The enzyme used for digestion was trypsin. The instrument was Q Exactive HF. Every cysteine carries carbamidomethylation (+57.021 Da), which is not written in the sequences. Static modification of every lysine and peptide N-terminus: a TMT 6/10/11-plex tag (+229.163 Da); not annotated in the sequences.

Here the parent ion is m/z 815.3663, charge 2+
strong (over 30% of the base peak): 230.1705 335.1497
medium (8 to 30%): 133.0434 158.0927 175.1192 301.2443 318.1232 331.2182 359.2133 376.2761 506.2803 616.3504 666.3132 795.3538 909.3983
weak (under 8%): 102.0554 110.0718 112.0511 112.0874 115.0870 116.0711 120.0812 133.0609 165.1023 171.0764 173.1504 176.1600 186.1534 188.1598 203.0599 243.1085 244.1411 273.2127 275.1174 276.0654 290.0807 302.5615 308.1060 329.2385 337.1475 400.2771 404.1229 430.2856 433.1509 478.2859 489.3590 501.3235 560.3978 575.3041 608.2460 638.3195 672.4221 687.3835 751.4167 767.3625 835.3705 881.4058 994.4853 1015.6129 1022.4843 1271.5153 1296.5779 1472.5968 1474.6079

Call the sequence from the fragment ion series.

From precursor m/z 815.3663 and charge 2+, the neutral mass comes to 1628.718 Da.

y fragments, read from the C-terminus, starting with one water and one proton (19.018):
y1 175.1192: +156.1014 = R
y2 335.1497: +160.0305 = C(+57.02)
y? 608.2460: +273.0963 = a gap that could be C(+57.02) + L/I, or S + W
y? 835.3705: +227.1245 = a gap that could be A + R, or L/I + N, or Q + V
y? 1271.5153: +436.1448 = an unassigned stretch
Subtracting the last y ion from MH+: 358.21 = E with the terminal +229.16

b series, reading in from the N-terminus, initial value a proton (1.007):
b1 359.2133: +358.2060 = E with the terminal +229.16
b2 506.2803: +147.0670 = F
b3 666.3132: +160.0329 = C(+57.02)
b4 795.3538: +129.0406 = E
b5 909.3983: +114.0445 = N
b6 1022.4843: +113.0860 = L/I

These singly charged ions give only part of the sequence: EFCENL<273.0963>CR. L stands for leucine or isoleucine, which have the same mass.

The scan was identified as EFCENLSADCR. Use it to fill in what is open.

SAD accounts for the 273.0963 gap (calc. 273.096).
Its calculated mass is 1628.713 Da, and the precursor gives 1628.718.

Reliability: 99%
Peaks accounted for: 175.1192 (y1); 335.1497 (y2); 608.2460 (y5); 835.3705 (y7); 1271.5153 (y10); 359.2133 (b1); 506.2803 (b2); 666.3132 (b3); 795.3538 (b4); 909.3983 (b5); 1022.4843 (b6); 158.0927 (y1-17); 318.1232 (y2-17); 433.1509 (y3-17); 331.2182 (a1); 478.2859 (a2); 638.3195 (a3); 767.3625 (a4); 881.4058 (a5); 994.4853 (a6); 276.0654 (int. DC); 290.0807 (int. CE); 308.1060 (int. FC); 404.1229 (int. CEN); 102.0554 (immonium E); 112.0874 (immonium R-17); 120.0812 (immonium F); 133.0434 (immonium C(cam)); 230.1705 (intact tag)